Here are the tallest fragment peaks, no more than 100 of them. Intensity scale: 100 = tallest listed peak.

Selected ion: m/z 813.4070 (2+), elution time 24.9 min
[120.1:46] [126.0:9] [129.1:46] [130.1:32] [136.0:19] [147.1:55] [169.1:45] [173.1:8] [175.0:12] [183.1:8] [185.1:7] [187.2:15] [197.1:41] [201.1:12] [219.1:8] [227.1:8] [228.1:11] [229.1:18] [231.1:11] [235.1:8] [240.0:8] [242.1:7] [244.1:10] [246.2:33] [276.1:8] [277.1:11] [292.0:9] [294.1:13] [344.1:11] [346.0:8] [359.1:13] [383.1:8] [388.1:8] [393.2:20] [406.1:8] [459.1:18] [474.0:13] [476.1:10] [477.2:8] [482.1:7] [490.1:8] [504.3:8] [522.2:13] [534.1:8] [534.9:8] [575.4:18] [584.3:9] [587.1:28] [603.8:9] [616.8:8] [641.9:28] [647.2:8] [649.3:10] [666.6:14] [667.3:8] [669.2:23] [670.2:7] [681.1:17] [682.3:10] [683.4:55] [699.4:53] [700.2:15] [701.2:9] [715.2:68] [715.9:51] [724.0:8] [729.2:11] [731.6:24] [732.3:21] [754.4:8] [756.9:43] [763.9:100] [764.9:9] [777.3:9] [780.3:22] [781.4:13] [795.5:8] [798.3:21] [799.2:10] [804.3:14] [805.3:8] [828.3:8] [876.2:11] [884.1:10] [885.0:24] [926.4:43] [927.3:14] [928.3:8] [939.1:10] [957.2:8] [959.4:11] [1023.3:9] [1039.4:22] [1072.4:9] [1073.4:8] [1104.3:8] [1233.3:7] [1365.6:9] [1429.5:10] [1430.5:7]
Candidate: IDDDQLKEFEFVK 99%
Elemental formula: C74H112N16O25
Precursor error: +0.6 ppm
Cleavages seen: 12 of 12
From protein: ATP-dependent DNA helicase 2 subunit 1 (Irbp, Q23976)
Protein's organism: Drosophila melanogaster
Measured neutral mass: 1624.799 Da
Assigned peaks: 120.1 (immonium F); 129.1 (y1-H2O); 147.1 (y1); 201.1 (a2); 228.1 (y2-H2O); 229.1 (b2 or y2-NH3); 246.2 (y2); 344.1 (b3); 393.2 (y3); 459.1 (b4); 504.3 (y4-H2O); 522.2 (y4); 584.3 (y9++); 587.1 (b5); 641.9 (y10++); 669.2 (y5); 670.2 (y5 13C); 699.4 (y11++); 756.9 (y12++); 780.3 (y6-H2O); 781.4 (y6-H2O 13C); 798.3 (y6); 799.2 (y6 13C); 804.3 (prec-H2O++); 828.3 (b7); 926.4 (y7); 927.3 (y7 13C); 957.2 (b8); 1039.4 (y8); 1104.3 (b9); 1233.3 (b10)

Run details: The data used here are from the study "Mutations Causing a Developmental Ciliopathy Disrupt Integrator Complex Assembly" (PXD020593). Species listed for the study: Drosophila melanogaster and Homo sapiens. Nuclear extracts, anti-FLAG agarose immunoprecipitation, S-Trap digestion with trypsin; nanoLC-MS/MS on C18 PepMap column, Orbitrap Fusion, positive mode top-speed DDA with ion-trap CID MS/MS, label free. The sample was digested using trypsin. Instrument | Orbitrap Fusion. Expect fragment mass errors of up to 0.5 m/z.